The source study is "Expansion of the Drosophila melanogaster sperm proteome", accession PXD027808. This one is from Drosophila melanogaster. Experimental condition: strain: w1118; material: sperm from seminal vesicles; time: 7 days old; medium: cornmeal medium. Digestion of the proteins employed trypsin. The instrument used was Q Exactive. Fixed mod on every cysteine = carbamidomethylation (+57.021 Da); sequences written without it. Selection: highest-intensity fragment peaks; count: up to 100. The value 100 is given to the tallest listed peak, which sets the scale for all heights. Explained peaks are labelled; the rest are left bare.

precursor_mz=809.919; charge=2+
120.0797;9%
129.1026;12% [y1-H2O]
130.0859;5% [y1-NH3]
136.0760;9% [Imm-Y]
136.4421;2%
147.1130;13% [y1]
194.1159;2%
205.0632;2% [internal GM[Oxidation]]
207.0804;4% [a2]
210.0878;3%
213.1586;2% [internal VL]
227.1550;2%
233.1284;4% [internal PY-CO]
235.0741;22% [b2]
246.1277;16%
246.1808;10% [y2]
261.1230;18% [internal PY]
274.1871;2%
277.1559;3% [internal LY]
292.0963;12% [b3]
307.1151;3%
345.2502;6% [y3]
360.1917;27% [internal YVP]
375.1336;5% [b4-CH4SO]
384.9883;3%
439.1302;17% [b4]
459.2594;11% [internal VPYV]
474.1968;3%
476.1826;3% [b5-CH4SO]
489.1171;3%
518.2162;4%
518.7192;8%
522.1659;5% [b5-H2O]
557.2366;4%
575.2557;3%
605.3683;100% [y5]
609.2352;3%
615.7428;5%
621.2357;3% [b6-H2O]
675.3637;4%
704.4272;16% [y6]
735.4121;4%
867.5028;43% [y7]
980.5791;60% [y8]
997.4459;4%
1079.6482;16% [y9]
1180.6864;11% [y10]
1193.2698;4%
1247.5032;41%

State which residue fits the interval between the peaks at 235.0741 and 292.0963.
It works out to 57.0222, which fits glycine (G) (residue mass 57.0215).

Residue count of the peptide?
14 residues.

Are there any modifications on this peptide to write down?
Yes, it is modified: oxidation on M1 and oxidation on M4.

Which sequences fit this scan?
M[Oxidation]SGM[Oxidation]TVLYVPYVVK - 90%

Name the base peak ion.
That peak, m/z 605.3683, is y5: the last 5 residues (PYVVK), charge 1+.

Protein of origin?
Dynein axonemal heavy chain 2 (kl-2, Q5LJP0), residues 153 to 166; number of other genes with the same peptide: 1.

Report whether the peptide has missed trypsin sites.
Count: 0.

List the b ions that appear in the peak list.
b2, b3 and b4.